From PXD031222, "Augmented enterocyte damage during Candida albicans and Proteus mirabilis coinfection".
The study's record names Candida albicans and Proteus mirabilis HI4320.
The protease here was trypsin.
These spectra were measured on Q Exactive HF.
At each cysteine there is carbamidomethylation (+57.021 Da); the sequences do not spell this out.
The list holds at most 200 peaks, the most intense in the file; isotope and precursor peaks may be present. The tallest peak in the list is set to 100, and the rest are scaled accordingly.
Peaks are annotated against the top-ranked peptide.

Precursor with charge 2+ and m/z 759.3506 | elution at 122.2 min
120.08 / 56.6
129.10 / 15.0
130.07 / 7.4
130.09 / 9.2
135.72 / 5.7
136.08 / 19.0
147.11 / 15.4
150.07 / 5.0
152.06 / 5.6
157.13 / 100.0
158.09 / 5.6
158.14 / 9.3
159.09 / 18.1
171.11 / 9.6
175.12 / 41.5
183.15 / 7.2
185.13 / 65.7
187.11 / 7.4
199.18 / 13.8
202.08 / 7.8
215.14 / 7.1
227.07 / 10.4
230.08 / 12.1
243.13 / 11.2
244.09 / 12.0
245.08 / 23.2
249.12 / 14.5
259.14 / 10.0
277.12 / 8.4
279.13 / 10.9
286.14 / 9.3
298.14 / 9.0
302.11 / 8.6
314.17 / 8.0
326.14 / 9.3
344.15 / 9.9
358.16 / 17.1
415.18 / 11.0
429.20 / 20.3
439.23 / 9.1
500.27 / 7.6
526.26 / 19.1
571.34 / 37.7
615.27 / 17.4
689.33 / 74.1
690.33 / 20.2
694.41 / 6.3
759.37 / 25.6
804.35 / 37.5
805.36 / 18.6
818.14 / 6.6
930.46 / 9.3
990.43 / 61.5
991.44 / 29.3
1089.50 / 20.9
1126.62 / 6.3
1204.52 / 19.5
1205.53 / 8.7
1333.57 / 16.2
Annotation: y1 175.12, y3 439.23, y4 526.26, y5 689.33, y6 804.35, y7 990.43, y8 1089.50, y9 1204.52, y10 1333.57, b2 185.13, b3 314.17, b4 429.20, y1-17 158.09, y2-17 259.14, a2 157.13, int LE-28 215.14, int ED-18 227.07, int LE 243.13, int ED 245.08, int WD 302.11, int EDV-18 326.14, int EDV 344.15, int LED 358.16, immonium Y 136.08, immonium W 159.09, a2 M+1 158.14, y5 M+1 690.33, y6 M+1 805.36
Rank 1: ALEDVWDYSYTR
Reliability: confident, 99%
Lower-ranked matches: none
Modifications: none | Monoisotopic mass: 1516.6834 Da | Precursor mass error: +2.1 ppm | Share of listed intensity explained: 63% | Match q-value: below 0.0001 | Protein: Anaerobic ribonucleoside-triphosphate reductase (nrdD, B4F2L8) | Location: 620-631